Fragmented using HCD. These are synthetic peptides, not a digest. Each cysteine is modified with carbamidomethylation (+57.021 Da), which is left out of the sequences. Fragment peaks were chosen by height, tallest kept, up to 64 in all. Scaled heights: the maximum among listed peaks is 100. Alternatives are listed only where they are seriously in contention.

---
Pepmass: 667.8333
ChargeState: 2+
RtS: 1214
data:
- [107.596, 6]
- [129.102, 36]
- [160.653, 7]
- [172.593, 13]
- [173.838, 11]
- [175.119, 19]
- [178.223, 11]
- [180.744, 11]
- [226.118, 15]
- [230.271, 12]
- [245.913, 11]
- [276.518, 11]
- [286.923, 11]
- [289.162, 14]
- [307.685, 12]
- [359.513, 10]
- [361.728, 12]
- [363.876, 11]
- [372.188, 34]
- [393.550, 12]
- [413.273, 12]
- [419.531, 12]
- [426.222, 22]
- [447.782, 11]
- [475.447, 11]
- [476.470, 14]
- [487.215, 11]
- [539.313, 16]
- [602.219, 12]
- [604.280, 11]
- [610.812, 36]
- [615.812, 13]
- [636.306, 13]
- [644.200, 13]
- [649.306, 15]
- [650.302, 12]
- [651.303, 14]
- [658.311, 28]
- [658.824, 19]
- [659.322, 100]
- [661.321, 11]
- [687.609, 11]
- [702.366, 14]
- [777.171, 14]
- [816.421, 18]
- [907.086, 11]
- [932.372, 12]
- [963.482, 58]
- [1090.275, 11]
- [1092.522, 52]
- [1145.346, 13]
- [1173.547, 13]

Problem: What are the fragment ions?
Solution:
p-NH3++	659.322
y7+	963.482
y8+	1092.522
y9++	610.812
b3+	372.188
y3+	426.222
y1+	175.119
p-H2O++	658.824
b2-NH3+	226.118
y5+	702.366
y2+	289.162

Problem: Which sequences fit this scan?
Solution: {"NKEFNYLHNR": 0.99}